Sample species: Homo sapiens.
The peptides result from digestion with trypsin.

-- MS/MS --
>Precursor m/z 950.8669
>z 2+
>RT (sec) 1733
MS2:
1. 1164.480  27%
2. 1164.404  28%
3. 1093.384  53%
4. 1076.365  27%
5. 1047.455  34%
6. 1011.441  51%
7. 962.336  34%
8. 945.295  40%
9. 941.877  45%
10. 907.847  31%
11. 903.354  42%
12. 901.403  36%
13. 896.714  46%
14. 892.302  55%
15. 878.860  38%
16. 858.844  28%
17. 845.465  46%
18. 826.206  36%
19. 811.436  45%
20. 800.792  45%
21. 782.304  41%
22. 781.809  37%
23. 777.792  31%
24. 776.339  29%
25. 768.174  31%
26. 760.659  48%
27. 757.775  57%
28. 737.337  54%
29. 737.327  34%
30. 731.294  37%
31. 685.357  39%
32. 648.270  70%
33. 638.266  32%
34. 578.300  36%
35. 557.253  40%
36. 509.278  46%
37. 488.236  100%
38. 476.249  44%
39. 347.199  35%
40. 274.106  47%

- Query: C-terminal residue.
  Arginine [R].

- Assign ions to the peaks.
  y3+ 347.199, y4+ 476.249, y6+ 737.327, y12++ 757.775, b3+ 274.106, b5+ 488.236, b6+ 648.270, b8+ 962.336, b9+ 1093.384, b10+ 1164.404, parent-H2O++ 941.877

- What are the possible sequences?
  #1 SGEITC[Carbamidomethyl]Y[Phospho]AMAC[Carbamidomethyl]TETAR (98%)

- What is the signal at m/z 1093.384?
  m/z: 1093.384 | Ion: b9+ | Description: the first 9 residues (SGEITCYAM), charge 1+